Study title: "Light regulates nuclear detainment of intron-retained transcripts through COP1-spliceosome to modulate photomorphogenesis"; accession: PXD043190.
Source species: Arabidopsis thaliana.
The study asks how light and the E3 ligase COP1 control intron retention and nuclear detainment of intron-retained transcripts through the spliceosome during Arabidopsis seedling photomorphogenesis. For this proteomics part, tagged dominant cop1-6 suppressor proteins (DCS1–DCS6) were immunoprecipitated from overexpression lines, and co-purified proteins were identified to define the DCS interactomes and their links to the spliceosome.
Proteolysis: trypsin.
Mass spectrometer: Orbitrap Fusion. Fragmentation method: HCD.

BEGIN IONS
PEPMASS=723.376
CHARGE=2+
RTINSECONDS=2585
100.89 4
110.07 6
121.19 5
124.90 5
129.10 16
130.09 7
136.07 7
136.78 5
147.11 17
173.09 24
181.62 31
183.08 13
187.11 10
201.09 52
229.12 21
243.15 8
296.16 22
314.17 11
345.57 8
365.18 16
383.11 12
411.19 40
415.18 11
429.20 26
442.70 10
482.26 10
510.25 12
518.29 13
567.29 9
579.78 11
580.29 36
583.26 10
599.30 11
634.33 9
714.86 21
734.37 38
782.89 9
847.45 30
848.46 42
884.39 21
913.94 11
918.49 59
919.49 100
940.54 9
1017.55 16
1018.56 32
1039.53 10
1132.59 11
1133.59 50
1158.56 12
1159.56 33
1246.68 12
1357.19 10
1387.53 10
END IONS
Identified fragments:
147.11 → y1
518.29 → y4
734.37 → y6
847.45 → y7
918.49 → y8
1017.55 → y9
1132.59 → y10
201.09 → b2
314.17 → b3
429.20 → b4
599.30 → b6
129.10 → y1-H2O
130.09 → y1-NH3
183.08 → b2-H2O
296.16 → b3-H2O
411.19 → b4-H2O
510.25 → b5-H2O
173.09 → a2
714.86 → p-NH3^2
229.12 → internal-LD
243.15 → internal-NK
Candidate sequences:
1. EALDVAITDENKK | 99%
Modified residues: none
Calculated monoisotopic mass: 1444.7409 Da
Bonds covered: 8 of 12
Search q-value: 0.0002
Observed mass: 1444.737 Da
Order not shown by the fragments: E1-A2, T8-D9, E10-K12